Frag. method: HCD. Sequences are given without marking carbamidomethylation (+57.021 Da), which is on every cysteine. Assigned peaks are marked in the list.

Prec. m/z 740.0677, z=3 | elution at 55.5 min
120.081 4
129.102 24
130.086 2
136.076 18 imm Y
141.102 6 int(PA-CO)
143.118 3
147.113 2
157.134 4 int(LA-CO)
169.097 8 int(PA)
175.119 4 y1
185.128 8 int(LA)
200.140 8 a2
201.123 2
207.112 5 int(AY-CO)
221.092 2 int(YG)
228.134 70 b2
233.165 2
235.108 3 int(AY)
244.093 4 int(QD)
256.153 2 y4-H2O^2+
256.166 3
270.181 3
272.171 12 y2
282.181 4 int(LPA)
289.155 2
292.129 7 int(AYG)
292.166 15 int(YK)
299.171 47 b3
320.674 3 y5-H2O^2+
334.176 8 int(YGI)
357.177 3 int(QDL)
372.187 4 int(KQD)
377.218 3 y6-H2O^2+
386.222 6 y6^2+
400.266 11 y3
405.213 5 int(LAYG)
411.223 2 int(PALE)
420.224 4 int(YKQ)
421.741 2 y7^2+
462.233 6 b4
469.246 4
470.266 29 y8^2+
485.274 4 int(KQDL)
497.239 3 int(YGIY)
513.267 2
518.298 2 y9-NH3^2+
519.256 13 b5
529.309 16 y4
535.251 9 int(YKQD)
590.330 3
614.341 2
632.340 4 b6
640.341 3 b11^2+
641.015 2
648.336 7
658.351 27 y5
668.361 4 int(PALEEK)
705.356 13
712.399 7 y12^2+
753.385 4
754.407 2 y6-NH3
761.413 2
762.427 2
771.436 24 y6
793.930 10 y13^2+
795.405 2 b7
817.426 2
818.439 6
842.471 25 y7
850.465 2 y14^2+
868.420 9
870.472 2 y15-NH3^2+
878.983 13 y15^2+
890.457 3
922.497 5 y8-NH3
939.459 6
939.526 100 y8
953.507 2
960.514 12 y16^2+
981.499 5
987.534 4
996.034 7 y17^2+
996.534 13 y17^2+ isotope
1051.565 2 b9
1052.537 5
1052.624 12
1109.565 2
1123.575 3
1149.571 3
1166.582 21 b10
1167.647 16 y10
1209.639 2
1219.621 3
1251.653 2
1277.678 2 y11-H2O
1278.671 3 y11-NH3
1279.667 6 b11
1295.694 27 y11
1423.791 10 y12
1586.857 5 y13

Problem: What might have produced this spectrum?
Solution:
  (carb)-ALAYGIYKQDLPALEEKPR (0.99)

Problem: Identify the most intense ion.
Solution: m/z 939.526 = y8; the last 8 residues (PALEEKPR), charge 1+.